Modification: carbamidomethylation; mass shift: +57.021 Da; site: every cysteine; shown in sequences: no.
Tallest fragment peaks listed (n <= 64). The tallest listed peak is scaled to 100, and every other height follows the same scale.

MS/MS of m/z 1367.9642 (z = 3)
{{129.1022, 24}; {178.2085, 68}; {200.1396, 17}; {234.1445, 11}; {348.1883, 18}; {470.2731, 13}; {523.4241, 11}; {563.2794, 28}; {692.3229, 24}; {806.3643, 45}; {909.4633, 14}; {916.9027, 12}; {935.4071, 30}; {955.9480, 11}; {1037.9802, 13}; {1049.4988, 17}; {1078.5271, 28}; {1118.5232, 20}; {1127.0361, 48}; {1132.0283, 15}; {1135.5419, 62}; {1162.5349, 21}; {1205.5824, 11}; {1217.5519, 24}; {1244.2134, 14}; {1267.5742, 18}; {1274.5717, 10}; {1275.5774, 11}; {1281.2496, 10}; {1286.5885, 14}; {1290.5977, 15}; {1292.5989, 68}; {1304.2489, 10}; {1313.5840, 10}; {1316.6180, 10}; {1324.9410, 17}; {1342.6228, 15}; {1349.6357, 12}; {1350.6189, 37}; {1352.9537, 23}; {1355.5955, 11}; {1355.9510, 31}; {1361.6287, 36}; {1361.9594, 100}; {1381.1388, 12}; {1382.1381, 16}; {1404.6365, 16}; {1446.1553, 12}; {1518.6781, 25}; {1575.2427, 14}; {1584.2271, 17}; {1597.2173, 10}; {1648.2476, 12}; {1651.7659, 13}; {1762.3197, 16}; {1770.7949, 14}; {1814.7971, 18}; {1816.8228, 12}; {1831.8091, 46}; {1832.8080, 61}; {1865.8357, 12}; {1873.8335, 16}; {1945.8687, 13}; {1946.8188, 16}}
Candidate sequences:
- NLKNTSNHTNSENLTGNSTKNPSEN[Deamidated]NQNLENESQNSK (confidence 65%)
- NLKNTSNHTNSENLTGNSTKNPSENNQNLENESQNSK at M+1 (confidence 10%)
- NLKNTSNHTNSENLTGNSTKN[Deamidated]PSENNQNLENESQNSK (confidence 5%)
- NLKNTSNHTNSENLTGNSTKNPSENN[Deamidated]QNLENESQNSK (confidence 5%)
Peak assignments, assuming the first:
- precursor-H2O+++, 1361.9594
- b21++, 1135.5419
- y16, 1832.8080
- b21-NH3++, 1127.0361
- y7, 806.3643
- y8, 935.4071
- b20++, 1078.5271
- y5, 563.2794
- b28-H2O++, 1518.6781
- y1-H2O, 129.1022
- y22++, 1217.5519
- y6, 692.3229
- y10, 1162.5349
- y3, 348.1883
- y16-H2O, 1814.7971
- b29++, 1584.2271
- a2, 200.1396
- y34++, 1873.8335
- y12, 1404.6365
- y17, 1946.8188
- y11, 1290.5977
- y20++, 1132.0283
- b29-H2O++, 1575.2427
- b8, 909.4633
- b4, 470.2731
- b15-NH3, 1651.7659
- y18++, 1037.9802
- y26++, 1446.1553
- y33++, 1816.8228
- b25++, 1349.6357
- y16++, 916.9027
- y2, 234.1445
- y29++, 1597.2173

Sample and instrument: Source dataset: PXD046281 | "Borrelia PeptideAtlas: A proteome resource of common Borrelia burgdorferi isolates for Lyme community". The sample was sourced from Borreliella burgdorferi. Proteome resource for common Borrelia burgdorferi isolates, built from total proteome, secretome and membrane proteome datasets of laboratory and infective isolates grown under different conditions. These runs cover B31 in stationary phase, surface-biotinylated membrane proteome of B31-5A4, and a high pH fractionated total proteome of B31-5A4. The sample: run type: fraction series; strain: B31-5A4; extract: total proteome, high pH reversed-phase fractionation; fraction: fraction 10.